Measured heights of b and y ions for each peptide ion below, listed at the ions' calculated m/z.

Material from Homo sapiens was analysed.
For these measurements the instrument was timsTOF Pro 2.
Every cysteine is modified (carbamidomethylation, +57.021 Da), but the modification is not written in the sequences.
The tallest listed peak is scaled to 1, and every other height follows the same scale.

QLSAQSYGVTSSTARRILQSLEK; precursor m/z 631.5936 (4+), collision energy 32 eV
(400.22, 0.38) (b4)
(571.85, 0.41) (y9^2+)
(604.33, 0.85) (y5)
(744.93, 0.42) (y13^2+)
(795.45, 0.14) (y14^2+)
(835.39, 0.13) (b8)
(844.99, 0.55) (y15^2+)
(873.50, 0.99) (y16^2+)
(955.03, 0.41) (y17^2+)
(998.54, 1.00) (y18^2+)
(1062.57, 0.52) (y19^2+)
(1098.09, 0.52) (y20^2+)

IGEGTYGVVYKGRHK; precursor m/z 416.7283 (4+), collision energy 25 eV
(313.20, 0.65) (y5^2+)
(394.73, 0.67) (y6^2+)
(444.26, 0.71) (y7^2+)
(458.22, 0.66) (b5)
(493.80, 1.00) (y8^2+)
(497.29, 0.64) (y4)
(522.31, 0.72) (y9^2+)
(603.84, 0.50) (y10^2+)
(621.29, 0.56) (b6)
(625.39, 0.68) (y5)
(654.36, 0.63) (y11^2+)
(682.88, 0.90) (y12^2+)
(788.45, 0.43) (y6)
(887.52, 0.56) (y7)
(986.59, 0.13) (y8)
(1043.61, 0.14) (y9)

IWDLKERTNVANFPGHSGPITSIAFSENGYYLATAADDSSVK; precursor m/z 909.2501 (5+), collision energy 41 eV
(415.20, 0.43) (b3)
(447.21, 0.05) (y9^2+)
(482.73, 0.54) (y10^2+)
(620.81, 0.46) (y12^2+)
(628.34, 0.41) (b10^2+)
(650.30, 0.42) (y6)
(663.86, 0.71) (b11^2+)
(721.34, 0.52) (y7)
(785.42, 0.39) (b6)
(787.87, 0.60) (y15^2+)
(792.37, 0.85) (y8)
(794.42, 0.41) (b13^2+)
(893.42, 1.00) (y9)
(939.98, 0.73) (b16^2+)
(964.46, 0.35) (y10)
(983.50, 0.64) (b17^2+)
(1060.54, 0.31) (b19^2+)
(1077.54, 0.27) (y11)
(1155.54, 0.31) (y22^2+)
(1156.61, 0.67) (b9)
(1211.12, 0.36) (b22^2+)
(1240.61, 0.17) (y12)
(1267.66, 0.44) (b23^2+)

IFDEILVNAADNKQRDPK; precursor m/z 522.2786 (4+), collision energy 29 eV
(244.17, 0.18) (y2)
(359.19, 0.36) (y3)
(376.19, 0.18) (b3)
(443.25, 0.27) (y7^2+)
(505.23, 1.00) (b4)
(571.80, 0.33) (y10^2+)
(618.31, 0.40) (b5)
(628.82, 0.31) (y11^2+)
(643.35, 0.22) (y5)
(678.35, 0.14) (y12^2+)
(731.40, 0.21) (b6)
(734.90, 0.24) (y13^2+)
(771.45, 0.07) (y6)
(855.96, 0.30) (y15^2+)
(885.49, 0.20) (y7)
(970.50, 0.20) (b17^2+)
(1000.52, 0.08) (y8)
(1142.59, 0.14) (y10)
(1468.79, 0.19) (y13)

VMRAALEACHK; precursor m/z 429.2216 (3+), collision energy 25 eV
(284.17, 0.19) (y2)
(322.64, 0.44) (y5^2+)
(379.19, 0.35) (y6^2+)
(387.22, 0.17) (b3)
(444.20, 0.58) (y3)
(458.25, 0.19) (b4)
(515.24, 0.17) (y4)
(528.27, 0.26) (y9^2+)
(529.29, 0.96) (b5)
(593.79, 0.88) (y10^2+)
(642.38, 0.29) (b6)
(644.28, 1.00) (y5)
(757.37, 0.35) (y6)
(771.42, 0.31) (b7)
(828.40, 0.05) (y7)
(899.44, 0.27) (y8)

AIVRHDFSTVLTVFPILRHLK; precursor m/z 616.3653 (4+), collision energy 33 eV
(260.20, 0.15) (y2)
(346.70, 0.48) (b6^2+)
(397.26, 0.18) (y3)
(440.30, 0.41) (b4)
(463.75, 0.50) (b8^2+)
(512.33, 0.48) (y8^2+)
(514.27, 1.00) (b9^2+)
(553.36, 0.38) (y4)
(561.86, 0.48) (y9^2+)
(563.80, 0.78) (b10^2+)
(577.36, 0.32) (b5)
(612.38, 0.38) (y10^2+)
(620.35, 0.55) (b11^2+)
(666.44, 0.56) (y5)
(668.93, 0.09) (y11^2+)
(692.38, 0.65) (b6)
(768.98, 0.26) (y13^2+)
(779.53, 0.09) (y6)
(812.50, 0.26) (y14^2+)
(839.45, 0.43) (b7)
(876.58, 0.26) (y7)
(926.48, 0.26) (b8)
(1023.65, 0.41) (y8)
(1027.53, 0.15) (b9)
(1122.71, 0.17) (y9)
(1239.68, 0.41) (b11)

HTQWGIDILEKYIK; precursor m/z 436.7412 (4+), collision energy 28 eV
(305.64, 1.00) (b5^2+)
(423.26, 0.55) (y3)
(680.40, 0.60) (y5)
(793.48, 0.58) (y6)
(1021.59, 0.66) (y8)

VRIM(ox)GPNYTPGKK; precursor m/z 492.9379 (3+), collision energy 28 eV
(332.23, 0.76) (y3)
(429.28, 0.87) (y4)
(516.30, 0.88) (b4)
(530.33, 0.89) (y5)
(573.32, 0.95) (b5)
(670.37, 0.41) (b6)
(693.39, 0.68) (y6)
(784.41, 1.00) (b7)
(904.49, 0.87) (y8)
(947.48, 0.59) (b8)

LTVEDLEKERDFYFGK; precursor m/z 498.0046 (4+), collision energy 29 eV
(351.20, 0.21) (y3)
(466.73, 0.03) (y7^2+)
(514.27, 0.09) (y4)
(529.27, 0.17) (b9^2+)
(531.26, 0.13) (y8^2+)
(558.28, 0.13) (b5)
(595.30, 0.26) (y9^2+)
(659.82, 0.39) (y10^2+)
(661.33, 0.12) (y5)
(716.37, 0.25) (y11^2+)
(773.88, 0.78) (y12^2+)
(776.36, 0.16) (y6)
(819.90, 0.12) (b13^2+)
(838.40, 1.00) (y13^2+)
(887.94, 0.19) (y14^2+)
(932.46, 0.11) (y7)
(1061.51, 0.10) (y8)
(1189.60, 0.15) (y9)
(1318.64, 0.09) (y10)
(1431.73, 0.17) (y11)
(1475.74, 0.07) (b12)